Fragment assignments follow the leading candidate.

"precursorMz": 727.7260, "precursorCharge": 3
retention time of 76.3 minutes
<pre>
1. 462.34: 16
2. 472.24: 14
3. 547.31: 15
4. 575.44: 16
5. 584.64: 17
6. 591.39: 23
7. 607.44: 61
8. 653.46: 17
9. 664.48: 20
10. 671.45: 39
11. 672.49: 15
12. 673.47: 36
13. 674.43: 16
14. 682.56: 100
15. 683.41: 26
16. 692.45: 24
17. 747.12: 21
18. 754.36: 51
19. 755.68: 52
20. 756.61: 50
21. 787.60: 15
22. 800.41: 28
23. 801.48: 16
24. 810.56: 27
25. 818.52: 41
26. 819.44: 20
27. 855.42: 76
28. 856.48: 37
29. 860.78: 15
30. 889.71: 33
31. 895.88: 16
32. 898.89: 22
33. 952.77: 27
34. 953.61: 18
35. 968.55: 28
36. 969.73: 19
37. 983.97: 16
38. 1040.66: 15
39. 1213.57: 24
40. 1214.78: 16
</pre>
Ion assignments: 462.34 [y4], 591.39 [y5 +E], 754.36 [y6 +Y], 855.42 [y7 +T], 968.55 [y8 +L], 584.64 [y10(2+) +QA], 682.56 [y12(2+) +PV], 755.68 [y13(2+) +F], 898.89 [y16(2+) +TAL], 983.97 [y18(2+) +GI], 671.45 [b7], 818.52 [b8 +F], 1213.57 [b12], 607.44 [b12(2+)], 860.78 [b16(2+)], 895.88 [b17(2+) +A], 952.77 [b18(2+) +I], 575.44 [y10-H2O(2+)], 747.12 [y13-H2O(2+)], 889.71 [y16-H2O(2+)], 653.46 [b7-H2O], 800.41 [b8-H2O], 672.49 [b7 M+1], 819.44 [b8 M+1], 856.48 [y7 M+1], 969.73 [y8 M+1]
Match: SQGITALFPVQALTYEAIMK
Confidence: 0.99
Theoretical neutral mass: 2180.1551 Da; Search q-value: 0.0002; Source protein: RNA helicase (TCDM_07268, V5BEY7); Species: Trypanosoma cruzi; Precursor neutral mass: 2180.156 Da

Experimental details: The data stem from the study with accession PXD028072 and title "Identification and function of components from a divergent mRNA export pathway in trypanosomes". The sample was sourced from Trypanosoma cruzi Dm28c. The sample: strain: Dm28c; genotype: wild type. The proteins underwent trypsin digestion. Data acquired on LTQ Orbitrap XL ETD. Low-resolution MS/MS; allow 0.5 m/z on fragment masses.